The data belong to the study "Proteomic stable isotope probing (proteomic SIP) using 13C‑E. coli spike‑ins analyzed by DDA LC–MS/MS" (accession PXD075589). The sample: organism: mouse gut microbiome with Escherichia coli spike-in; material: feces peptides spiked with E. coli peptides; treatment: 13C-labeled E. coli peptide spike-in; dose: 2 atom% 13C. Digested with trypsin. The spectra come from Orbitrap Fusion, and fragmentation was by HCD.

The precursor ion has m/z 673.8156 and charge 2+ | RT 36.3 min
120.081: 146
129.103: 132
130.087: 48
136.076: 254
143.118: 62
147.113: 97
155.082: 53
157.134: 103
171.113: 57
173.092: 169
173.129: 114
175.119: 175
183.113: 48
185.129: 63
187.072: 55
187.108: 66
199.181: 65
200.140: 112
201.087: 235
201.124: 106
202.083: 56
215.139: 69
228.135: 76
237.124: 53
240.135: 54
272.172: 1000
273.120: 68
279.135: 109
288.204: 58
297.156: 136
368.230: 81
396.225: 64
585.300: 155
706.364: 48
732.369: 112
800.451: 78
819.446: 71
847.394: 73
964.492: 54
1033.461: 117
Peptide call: AELGEDFPTDPR (high)
Chemical formula: C58H87N15O22
Theoretical neutral mass: 1345.6150 Da
Intensity explained: 50%
Backbone bonds with an ion: 7 of 11
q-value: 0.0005
Observed mass: 1345.617 Da
Stretches of unproven order: A1-E2, G4-E5, P8-D10
Ion assignments:
272.172,y2+
201.087,b2+
175.119,y1+
173.092,a2+
585.300,y5+
120.081,imm. F
1033.461,y9+
732.369,y6+
847.394,y7+
143.118,int LG-CO
171.113,int LG
187.072,int GE